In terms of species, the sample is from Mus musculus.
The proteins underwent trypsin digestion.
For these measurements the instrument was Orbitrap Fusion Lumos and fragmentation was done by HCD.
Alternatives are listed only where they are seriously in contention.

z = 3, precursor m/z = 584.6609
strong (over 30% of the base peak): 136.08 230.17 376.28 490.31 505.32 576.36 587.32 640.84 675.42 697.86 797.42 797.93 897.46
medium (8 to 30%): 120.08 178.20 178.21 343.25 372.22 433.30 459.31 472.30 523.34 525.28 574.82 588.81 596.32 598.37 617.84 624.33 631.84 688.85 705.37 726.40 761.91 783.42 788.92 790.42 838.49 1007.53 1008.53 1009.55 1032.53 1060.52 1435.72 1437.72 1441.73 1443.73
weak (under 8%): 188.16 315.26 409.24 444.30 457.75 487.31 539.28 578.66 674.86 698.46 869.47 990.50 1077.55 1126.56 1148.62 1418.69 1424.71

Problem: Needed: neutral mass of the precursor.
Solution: Result 1750.961 Da; calc: (m/z − 1.00728) × 3.

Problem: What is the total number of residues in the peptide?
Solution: Residue count: 11.

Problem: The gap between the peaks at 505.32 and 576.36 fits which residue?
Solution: Gap 71.04: alanine (A), residue mass 71.04.

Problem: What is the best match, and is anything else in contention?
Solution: [+229.1629]-LEN[+0.9840]RGNYVAEK[+229.1629], near certain

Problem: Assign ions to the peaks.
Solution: 136.08 is imm Y | 230.17 is whole tag | 315.26 is a1 | 343.25 is b1 | 372.22 is b4^2 | 376.28 is y1 | 444.30 is a2 | 457.75 is b6^2 | 472.30 is b2 | 487.31 is y2-H2O | 505.32 is y2 | 539.28 is b7^2 | 574.82 is y8-NH3^2 | 576.36 is y3 | 578.66 is precursor-H2O^3 | 587.32 is b3 | 588.81 is b8^2 | 624.33 is b9^2 | 631.84 is y9-H2O^2 | 640.84 is y9^2 | 675.42 is y4 | 688.85 is b10^2 | 705.37 is y10^2 | 726.40 is b4-NH3 | 783.42 is b5-NH3 | 838.49 is y5 | 897.46 is b6-NH3 | 1009.55 is y7 | 1060.52 is b7-NH3 | 1077.55 is b7 | 1148.62 is y8-NH3